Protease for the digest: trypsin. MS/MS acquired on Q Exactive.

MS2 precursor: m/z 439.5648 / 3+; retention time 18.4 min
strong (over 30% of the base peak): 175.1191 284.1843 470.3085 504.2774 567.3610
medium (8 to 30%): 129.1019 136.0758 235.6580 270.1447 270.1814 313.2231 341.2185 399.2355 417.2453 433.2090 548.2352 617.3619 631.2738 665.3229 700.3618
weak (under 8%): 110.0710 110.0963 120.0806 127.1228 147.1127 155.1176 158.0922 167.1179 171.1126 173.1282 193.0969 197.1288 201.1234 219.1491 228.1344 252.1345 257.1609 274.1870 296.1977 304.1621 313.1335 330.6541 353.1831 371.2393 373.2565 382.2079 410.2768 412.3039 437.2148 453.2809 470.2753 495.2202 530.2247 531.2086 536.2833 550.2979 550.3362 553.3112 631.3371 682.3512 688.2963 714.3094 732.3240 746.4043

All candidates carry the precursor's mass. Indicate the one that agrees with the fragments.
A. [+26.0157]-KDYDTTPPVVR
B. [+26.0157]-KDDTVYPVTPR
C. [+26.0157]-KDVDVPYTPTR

Answer: A, [+26.0157]-KDYDTTPPVVR. Matched b and y ions stand at 11 for A, 3 for B and 3 for C.

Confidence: good, 90%
What each peak is: 175.1191 (y1), 274.1870 (y2), 373.2565 (y3), 470.3085 (y4), 235.6580 (y4++), 567.3610 (y5), 284.1843 (y5++), 155.1176 (b1), 270.1447 (b2), 433.2090 (b3), 548.2352 (b4), 158.0922 (y1-NH3), 257.1609 (y2-NH3), 453.2809 (y4-NH3), 550.3362 (y5-NH3), 252.1345 (b2-H2O), 530.2247 (b4-H2O), 531.2086 (b4-NH3), 631.2738 (b5-H2O), 732.3240 (b6-H2O), 127.1228 (a1), 197.1288 (int(PV)), 296.1977 (int(PVV)), 136.0758 (immonium Y)